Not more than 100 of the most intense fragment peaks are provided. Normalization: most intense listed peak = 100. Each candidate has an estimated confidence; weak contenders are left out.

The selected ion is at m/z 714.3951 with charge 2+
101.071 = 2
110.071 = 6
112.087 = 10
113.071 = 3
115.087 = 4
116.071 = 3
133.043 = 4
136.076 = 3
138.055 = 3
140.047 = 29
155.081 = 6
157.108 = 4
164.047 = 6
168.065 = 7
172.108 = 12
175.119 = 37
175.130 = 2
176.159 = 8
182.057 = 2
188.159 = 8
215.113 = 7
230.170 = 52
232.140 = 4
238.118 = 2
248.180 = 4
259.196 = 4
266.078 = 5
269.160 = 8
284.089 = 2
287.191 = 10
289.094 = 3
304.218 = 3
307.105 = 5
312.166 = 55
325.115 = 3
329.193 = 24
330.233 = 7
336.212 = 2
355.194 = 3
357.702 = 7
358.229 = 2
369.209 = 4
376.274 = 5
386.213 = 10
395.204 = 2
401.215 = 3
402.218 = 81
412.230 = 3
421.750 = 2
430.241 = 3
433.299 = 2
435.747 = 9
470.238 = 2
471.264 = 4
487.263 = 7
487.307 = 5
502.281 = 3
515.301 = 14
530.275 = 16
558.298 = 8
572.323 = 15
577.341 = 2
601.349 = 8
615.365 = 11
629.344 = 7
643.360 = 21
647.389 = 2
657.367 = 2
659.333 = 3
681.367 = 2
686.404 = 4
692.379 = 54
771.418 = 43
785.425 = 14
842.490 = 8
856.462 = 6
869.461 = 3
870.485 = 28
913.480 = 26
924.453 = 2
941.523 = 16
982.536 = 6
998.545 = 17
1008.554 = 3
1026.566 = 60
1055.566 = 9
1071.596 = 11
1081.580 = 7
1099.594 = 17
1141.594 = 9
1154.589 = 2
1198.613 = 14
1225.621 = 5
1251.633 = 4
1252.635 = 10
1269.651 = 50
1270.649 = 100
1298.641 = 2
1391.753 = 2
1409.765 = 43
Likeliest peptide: [TMT6plex]-GDLGAAGVAGTPGR (confidence 99%)
Modifications: a TMT 6/10/11-plex tag on the N-terminus; Chemical formula: C57[13C]4H103N18[15N]O20; Calculated mass: 1426.7731 Da; Precursor error: +1.8 ppm; Bond coverage: 13 of 13; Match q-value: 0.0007; Source protein: Uncharacterized protein (NEMVEDRAFT_v1g205488, A7S1U6); Protein's organism: Nematostella vectensis; Measured neutral mass: 1426.776 Da; Order not fixed by the main ion series: none
Explained peaks:
- 175.119: y1
- 232.140: y2
- 329.193: y3
- 430.241: y4
- 487.263: y5
- 558.298: y6
- 657.367: y7
- 357.702: y8^2+
- 785.425: y9
- 856.462: y10
- 913.480: y11
- 1026.566: y12
- 1141.594: y13
- 287.191: b1
- 402.218: b2
- 515.301: b3
- 572.323: b4
- 643.360: b5
- 771.418: b7
- 870.485: b8
- 941.523: b9
- 998.545: b10
- 1099.594: b11
- 157.108: y1-H2O
- 215.113: y2-NH3
- 312.166: y3-NH3
- 412.230: y4-H2O
- 470.238: y5-NH3
- 1008.554: y12-H2O
- 1081.580: b11-H2O
- 259.196: a1
- 487.307: a3
- 615.365: a5
- 842.490: a8
- 1071.596: a11
- 155.081: int(PG)
- 112.087: Imm-R-NH3
- 230.170: tag ion

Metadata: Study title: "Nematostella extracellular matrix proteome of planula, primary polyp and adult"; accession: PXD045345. This one is from Nematostella vectensis. Conditions of this sample: material: decellularized mesoglea (extracellular matrix). The protein sample was treated with trypsin for digestion. Acquisition instrument: Q Exactive.